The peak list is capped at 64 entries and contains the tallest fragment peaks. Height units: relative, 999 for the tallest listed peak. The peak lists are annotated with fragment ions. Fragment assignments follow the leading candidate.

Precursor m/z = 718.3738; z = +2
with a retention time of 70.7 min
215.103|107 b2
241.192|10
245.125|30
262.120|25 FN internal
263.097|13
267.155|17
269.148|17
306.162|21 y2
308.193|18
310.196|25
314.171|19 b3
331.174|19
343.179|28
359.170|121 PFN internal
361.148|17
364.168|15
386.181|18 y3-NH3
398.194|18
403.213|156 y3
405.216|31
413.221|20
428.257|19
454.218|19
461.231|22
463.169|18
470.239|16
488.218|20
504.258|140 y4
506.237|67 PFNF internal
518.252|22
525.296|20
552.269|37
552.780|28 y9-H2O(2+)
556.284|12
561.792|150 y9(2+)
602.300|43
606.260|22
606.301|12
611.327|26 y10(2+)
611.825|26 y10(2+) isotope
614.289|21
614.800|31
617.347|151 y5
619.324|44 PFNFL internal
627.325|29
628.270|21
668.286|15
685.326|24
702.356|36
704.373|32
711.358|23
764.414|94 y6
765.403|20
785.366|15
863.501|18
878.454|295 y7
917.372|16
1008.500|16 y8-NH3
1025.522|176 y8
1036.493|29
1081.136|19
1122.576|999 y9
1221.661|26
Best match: DVVPFNFLTPMR
Confidence: 99%
Other candidates: nothing close
Mods: none | Molecular formula: C67H102N16O17S | Precursor error: +0.1 ppm | Cleavages seen: 9 of 11 | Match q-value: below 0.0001

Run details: Sampled organism(s): Arabidopsis thaliana. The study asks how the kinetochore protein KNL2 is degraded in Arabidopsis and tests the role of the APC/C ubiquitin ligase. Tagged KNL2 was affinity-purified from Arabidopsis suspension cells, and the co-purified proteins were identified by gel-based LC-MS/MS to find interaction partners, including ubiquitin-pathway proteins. The sample: extract: IgG bead affinity purification, in-gel tryptic digest. Digested with trypsin. What were the spectra measured on? maXis.